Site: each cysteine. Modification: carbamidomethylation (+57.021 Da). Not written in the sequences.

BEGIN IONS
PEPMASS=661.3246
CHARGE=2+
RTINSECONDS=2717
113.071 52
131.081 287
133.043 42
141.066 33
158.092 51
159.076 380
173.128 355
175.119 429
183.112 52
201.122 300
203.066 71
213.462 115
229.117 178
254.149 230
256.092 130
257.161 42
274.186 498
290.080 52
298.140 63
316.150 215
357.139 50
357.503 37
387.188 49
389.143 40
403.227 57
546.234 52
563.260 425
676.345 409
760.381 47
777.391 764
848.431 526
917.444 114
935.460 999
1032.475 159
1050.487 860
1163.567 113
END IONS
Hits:
* ASLDSATLCEVR	0.99
Elemental formula: C53H92N16O21S
Monoisotopic mass: 1320.6344 Da
Precursor mass error: +0.2 ppm
Cleavages seen: 10 of 11
Measured neutral mass: 1320.635 Da
Peak annotations: 131.081 (a2) | 133.043 (immonium C(cam)) | 141.066 (b2-H2O) | 158.092 (y1-NH3) | 159.076 (b2) | 173.128 (SL-CO internal) | 175.119 (y1) | 183.112 (SL-H2O internal) | 201.122 (SL internal) | 203.066 (DS internal) | 229.117 (LD internal) | 254.149 (b3-H2O) | 257.161 (y2-NH3) | 274.186 (y2) | 290.080 (CE internal) | 298.140 (SLD-H2O internal) | 316.150 (SLD internal) | 387.188 (b4) | 403.227 (y3) | 546.234 (y4-NH3) | 563.260 (y4) | 676.345 (y5) | 777.391 (y6) | 848.431 (y7) | 917.444 (y8-H2O) | 935.460 (y8) | 1032.475 (y9-H2O) | 1050.487 (y9) | 1163.567 (y10)

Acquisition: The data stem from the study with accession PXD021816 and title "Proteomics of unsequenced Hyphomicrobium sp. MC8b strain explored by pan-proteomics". organism=Hyphomicrobium sp. MC8b. Differential label-free shotgun proteomics of the unsequenced dichloromethane-degrading bacterium Hyphomicrobium sp. MC8b grown with dichloromethane or methanol as sole carbon source (five biological replicates each in the study), searched against a pan-proteome database of 13 Hyphomicrobium genomes. The aim was to identify proteins needed for dichloromethane degradation, notably the DcmA dehalogenase. Recorded for this sample: strain: MC8b; material: cells; medium: mineral minimal medium; time: exponential phase; genome: PRJEB40967. Digest: trypsin. The mass spectrometer used for acquisition was Q Exactive HF.